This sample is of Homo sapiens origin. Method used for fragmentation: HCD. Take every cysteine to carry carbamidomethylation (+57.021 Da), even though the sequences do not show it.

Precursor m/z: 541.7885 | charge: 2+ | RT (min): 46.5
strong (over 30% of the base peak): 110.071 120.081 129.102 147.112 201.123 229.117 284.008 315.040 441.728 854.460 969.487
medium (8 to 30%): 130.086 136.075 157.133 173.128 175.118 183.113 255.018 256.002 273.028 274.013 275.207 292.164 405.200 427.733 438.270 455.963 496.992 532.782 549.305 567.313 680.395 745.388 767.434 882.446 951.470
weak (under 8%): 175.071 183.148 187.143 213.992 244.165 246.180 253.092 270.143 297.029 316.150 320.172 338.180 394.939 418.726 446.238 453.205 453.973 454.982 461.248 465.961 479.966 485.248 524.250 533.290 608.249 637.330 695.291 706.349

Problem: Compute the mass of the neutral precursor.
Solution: The m/z less the proton mass (1.00728), all multiplied by 2, is 1081.562 Da.

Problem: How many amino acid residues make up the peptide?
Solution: The peptide has 9 residues.

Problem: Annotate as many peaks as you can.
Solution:
y_1 +K 147.112
y_2 +K 275.207
y_3 +Y 438.270
y_4 +E 567.313
y_5 +L 680.395
y_6 +S 767.434
y_7 +S 854.460
y_7++ 427.733
y_8 +D 969.487
y_8++ 485.248
b_2 +LD 229.117
b_3 +S 316.150
y_1-H2O 129.102
y_1-NH3 130.086
y_4-H2O 549.305
y_7-H2O++ 418.726
y_8-H2O 951.470
a_2 201.123
p-H2O++ 532.782
SS internal 175.071
YK internal 292.164
immonium Y 136.075

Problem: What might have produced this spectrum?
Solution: LDSSLEYKK (prob. 99%)

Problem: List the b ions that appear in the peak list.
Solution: b2 and b3.